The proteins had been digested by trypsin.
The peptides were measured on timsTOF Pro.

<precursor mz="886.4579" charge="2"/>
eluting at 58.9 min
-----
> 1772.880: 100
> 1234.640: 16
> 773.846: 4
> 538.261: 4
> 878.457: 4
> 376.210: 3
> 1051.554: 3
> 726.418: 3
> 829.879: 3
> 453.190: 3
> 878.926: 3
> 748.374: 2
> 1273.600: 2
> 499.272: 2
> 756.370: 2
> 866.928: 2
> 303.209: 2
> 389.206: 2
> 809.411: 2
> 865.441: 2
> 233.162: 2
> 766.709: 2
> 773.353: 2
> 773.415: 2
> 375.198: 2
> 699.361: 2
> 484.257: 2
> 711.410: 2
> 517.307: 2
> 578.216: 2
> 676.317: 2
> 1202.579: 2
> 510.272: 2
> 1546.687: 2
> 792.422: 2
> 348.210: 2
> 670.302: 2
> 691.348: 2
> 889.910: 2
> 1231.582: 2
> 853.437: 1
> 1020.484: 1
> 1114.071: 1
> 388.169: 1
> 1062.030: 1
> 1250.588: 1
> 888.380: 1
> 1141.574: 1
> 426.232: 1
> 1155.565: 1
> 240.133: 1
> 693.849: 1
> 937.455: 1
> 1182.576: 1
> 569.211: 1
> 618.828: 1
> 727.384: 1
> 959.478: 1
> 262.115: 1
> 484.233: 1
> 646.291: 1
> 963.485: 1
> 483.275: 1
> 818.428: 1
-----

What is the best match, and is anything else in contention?
IFNYPSIQYEVDKR (confidence 0.99)

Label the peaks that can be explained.
303.209 -> y2 | 517.307 -> y4 | 809.411 -> y6 | 937.455 -> y7 | 1234.640 -> y10 | 699.361 -> y11++ | 756.370 -> y12++ | 375.198 -> b3 | 538.261 -> b4 | 963.485 -> b8 | 233.162 -> a2

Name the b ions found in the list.
b3, b4 and b8.